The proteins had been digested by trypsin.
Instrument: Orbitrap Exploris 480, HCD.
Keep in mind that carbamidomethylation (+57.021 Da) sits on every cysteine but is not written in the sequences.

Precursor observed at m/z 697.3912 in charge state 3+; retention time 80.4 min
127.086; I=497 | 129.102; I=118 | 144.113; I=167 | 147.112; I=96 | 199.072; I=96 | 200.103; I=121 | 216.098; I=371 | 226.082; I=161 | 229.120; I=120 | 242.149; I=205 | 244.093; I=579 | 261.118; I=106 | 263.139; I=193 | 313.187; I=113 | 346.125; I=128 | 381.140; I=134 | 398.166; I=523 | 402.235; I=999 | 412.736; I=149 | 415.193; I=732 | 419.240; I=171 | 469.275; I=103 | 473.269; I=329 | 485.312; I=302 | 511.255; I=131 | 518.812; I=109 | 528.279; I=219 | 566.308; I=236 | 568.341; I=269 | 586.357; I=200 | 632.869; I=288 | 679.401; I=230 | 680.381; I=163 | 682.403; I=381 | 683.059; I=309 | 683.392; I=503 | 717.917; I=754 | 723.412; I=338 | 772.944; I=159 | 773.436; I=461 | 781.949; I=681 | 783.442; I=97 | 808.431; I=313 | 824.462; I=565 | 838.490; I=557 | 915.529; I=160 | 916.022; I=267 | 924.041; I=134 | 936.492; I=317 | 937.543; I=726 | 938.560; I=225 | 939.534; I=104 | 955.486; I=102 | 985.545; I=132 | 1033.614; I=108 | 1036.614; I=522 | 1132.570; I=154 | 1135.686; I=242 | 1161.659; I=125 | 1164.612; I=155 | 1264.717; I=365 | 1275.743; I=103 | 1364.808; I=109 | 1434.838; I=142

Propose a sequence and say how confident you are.
NEK(carb)LQAVEVVITHLAPGTK - 90%

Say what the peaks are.
129.10 y1-H2O, 147.11 y1, 200.10 internal QA, 216.10 a2, 226.08 b2-H2O, 229.12 internal VE, 242.15 internal LQ, 244.09 b2, 313.19 internal LQA, 398.17 b3-NH3, 402.24 y4, 412.74 y8++, 415.19 b3, 419.24 internal HLAP, 469.28 y9++, 473.27 y5, 511.26 b4-NH3, 518.81 y10++, 528.28 b4, 568.34 y11++, 586.36 y6, 632.87 y12++, 682.40 y13++, 717.92 y14++, 723.41 y7, 772.94 y15-H2O++, 773.44 y15-NH3++, 781.95 y15++, 808.43 b7-H2O, 824.46 y8, 838.49 y16++, 915.53 y17-NH3++, 924.04 y17++, 937.54 y9, 955.49 b8, 1036.61 y10, 1135.69 y11, 1264.72 y12, 1434.84 y14

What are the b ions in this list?
b2, b3, b4 and b8.

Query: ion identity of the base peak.
At m/z 402.235: y4, corresponding to the last 4 residues (PGTK), charge 1+.